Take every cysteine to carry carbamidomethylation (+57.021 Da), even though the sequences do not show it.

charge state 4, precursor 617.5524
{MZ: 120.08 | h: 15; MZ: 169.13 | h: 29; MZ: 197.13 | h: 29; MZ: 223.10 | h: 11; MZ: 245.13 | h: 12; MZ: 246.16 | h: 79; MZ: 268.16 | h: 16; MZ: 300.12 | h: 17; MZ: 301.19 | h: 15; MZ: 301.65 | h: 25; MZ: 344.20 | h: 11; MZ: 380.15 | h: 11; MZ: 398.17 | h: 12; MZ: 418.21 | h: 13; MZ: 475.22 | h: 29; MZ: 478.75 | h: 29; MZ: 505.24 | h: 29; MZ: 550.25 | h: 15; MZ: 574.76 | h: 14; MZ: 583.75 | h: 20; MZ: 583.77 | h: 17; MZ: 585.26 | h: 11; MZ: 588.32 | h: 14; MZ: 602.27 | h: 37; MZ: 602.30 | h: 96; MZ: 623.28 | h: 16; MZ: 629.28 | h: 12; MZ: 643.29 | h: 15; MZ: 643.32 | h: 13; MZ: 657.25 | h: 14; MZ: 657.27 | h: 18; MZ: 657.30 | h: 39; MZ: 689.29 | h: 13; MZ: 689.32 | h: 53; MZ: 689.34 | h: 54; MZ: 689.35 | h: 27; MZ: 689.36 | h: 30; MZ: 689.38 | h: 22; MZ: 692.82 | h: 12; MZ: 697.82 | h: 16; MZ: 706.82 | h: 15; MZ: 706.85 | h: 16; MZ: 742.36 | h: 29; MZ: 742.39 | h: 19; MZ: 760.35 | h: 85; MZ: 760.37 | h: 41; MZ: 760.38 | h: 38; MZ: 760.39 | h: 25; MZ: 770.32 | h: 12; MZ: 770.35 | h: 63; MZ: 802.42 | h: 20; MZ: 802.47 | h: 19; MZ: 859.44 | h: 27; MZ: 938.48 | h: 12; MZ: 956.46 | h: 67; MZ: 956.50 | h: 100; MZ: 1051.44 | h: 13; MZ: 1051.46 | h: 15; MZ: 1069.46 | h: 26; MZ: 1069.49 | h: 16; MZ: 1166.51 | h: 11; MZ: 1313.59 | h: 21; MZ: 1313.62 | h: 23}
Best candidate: FNEEHIPDSPFVVPVASPSGDAR [secure]
Molecular formula: C110H163N29O36
Calculated monoisotopic mass: 2466.1816 Da
Mass error: -0.4 ppm
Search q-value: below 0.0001
Protein match: Filamin-A (FLNA, P21333)
Location: 2311-2333
Organism: Homo sapiens
Residues whose order the peaks leave open: F1-H5, P7-S9, G20-D21, A22-R23
Identified fragments:
F immonium	120.08
int. VP	197.13
int. PF	245.13
y2	246.16
int. PDS	300.12
y6^2+	301.65
y4	418.21
y10^2+	478.75
y5	505.24
b10-18^2+	574.76
b10^2+	583.75
y6-17	585.26
y6	602.30
b5	657.27
b11^2+	657.30
y7	689.32
b12-18^2+	697.82
b12^2+	706.82
y8-18	742.36
y8	760.35
b6	770.35
y9	859.44
y10-18	938.48
y10	956.46
b9-18	1051.44
b9	1069.46
b10	1166.51
b11	1313.59

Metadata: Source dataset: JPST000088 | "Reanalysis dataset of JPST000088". Sample organism: Homo sapiens. Digestion of the proteins employed trypsin. The mass spectrometer was TripleTOF 5600.